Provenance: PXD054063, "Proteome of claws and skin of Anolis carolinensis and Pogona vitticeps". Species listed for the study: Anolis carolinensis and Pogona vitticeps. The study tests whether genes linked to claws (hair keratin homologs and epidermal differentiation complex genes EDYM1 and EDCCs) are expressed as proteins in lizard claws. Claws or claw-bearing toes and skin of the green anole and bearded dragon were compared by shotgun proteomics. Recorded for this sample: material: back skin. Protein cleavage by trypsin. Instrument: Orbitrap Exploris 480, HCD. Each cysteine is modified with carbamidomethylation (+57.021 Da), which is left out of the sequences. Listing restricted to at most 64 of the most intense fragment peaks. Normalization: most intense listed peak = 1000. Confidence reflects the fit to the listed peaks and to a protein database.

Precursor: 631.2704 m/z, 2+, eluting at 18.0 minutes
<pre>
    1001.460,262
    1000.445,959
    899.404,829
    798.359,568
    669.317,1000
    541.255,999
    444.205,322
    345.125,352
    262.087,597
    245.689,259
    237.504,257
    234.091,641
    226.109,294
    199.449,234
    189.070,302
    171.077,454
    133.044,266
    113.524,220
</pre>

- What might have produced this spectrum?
  CTTTEGAPHCK - very strong, 99%

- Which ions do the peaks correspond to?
  m/z 133.04: a1+
m/z 234.09: a2+
m/z 262.09: b2+
m/z 345.13: b3-H2O+
m/z 444.21: y3+
m/z 541.26: y4+
m/z 669.32: y6+
m/z 798.36: y7+
m/z 899.40: y8+

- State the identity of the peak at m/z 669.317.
  Peak m/z 669.317 -> y6+: the last 6 residues (GAPHCK), charge 1+.

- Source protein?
  Four and a half LIM domains protein 1 (FHL1, A0A6J0V5X6, Pogona vitticeps), residues 109 to 119.

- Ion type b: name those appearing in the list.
  b2.

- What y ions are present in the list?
  y3, y4, y6, y7 and y8.